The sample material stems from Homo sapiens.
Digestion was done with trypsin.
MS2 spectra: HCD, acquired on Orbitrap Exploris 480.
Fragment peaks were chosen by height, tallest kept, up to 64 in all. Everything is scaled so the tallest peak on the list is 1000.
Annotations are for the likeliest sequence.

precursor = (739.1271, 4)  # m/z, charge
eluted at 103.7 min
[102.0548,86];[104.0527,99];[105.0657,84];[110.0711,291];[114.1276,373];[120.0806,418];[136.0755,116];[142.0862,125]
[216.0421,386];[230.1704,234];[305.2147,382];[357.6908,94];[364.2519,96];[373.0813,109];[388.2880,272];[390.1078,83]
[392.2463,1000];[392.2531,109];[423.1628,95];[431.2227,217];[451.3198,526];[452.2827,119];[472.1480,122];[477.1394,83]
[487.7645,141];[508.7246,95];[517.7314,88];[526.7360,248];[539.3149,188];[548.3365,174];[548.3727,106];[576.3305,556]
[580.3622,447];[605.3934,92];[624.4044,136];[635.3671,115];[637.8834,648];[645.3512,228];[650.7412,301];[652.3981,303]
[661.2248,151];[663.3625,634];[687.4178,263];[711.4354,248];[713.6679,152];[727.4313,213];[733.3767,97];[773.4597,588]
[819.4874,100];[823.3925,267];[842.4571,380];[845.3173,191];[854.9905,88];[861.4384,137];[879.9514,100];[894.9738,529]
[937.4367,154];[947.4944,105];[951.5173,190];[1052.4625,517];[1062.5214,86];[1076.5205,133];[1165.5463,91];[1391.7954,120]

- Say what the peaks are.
  imm. E at 102.0548, imm. F at 120.0806, imm. Y at 136.0755, imm. Y(ph) at 216.0421, intact tag at 305.2147, a(1) at 364.2519, internal C(cam)ND at 390.1078, b(1) at 392.2463, y(1) at 451.3198, internal DLY(ph) at 472.1480, internal SC(cam)ND at 477.1394, a(3) at 548.3365, b(3) at 576.3305, y(2) at 580.3622, a(4) at 635.3671, y(5)²⁺ at 637.8834, b(4)-H2O at 645.3512, internal PSSC(cam)ND at 661.2248, b(4) at 663.3625, y(6)²⁺ at 687.4178, y(3) at 727.4313, y(8)²⁺ at 773.4597, b(5) at 823.3925, y(4) at 842.4571, y(9)²⁺ at 894.9738, b(6) at 937.4367, y(10)²⁺ at 951.5173, b(7) at 1052.4625, b(8) at 1165.5463

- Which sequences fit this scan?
  (tmtpro)-SPSSC(cam)NDLY(ph)ATVK(tmtpro)DFEK(tmtpro) (prob. 99%)

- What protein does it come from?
  Phosphoprotein associated with glycosphingolipid-enriched microdomains 1 (PAG1, Q9NWQ8), residues 351 to 367.

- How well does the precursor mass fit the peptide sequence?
  Theoretical m/z = 739.1263, thus error = +1.1 ppm.